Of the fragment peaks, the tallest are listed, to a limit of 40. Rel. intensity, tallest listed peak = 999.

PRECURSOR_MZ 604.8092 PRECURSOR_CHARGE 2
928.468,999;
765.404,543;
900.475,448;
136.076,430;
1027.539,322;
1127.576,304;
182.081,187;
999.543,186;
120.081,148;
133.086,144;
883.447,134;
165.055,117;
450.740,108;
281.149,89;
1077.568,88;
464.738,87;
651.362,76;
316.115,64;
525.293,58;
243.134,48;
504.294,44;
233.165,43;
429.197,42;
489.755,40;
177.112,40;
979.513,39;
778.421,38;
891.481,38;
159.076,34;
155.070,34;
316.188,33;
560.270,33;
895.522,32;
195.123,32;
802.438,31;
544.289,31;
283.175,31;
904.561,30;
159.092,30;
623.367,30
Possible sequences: {"SRFIFNYVY": "99%"}
Modifications: none | Theoretical neutral mass: 1207.6026 Da | Error: +1.0 ppm | Matched intensity: 68% | Protein's organism: Homo sapiens
Assigned peaks: [(182.08, "y1"), (281.15, "y2"), (504.29, "b4"), (651.36, "b5"), (765.40, "b6"), (928.47, "b7"), (464.74, "b7^2+"), (1027.54, "b8"), (623.37, "a5"), (900.48, "a7"), (999.54, "a8"), (120.08, "immonium F"), (136.08, "immonium Y")]

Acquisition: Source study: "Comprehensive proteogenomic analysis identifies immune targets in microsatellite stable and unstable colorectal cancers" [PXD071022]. The sample was prepared from Homo sapiens. Conditions of this sample: material: primary tumor tissue (colon); clinical group: colorectal adenocarcinoma; extract: HLA class I peptides (W6/32 immunoprecipitation). There was no protease digestion in this experiment. MS used: Orbitrap Ascend.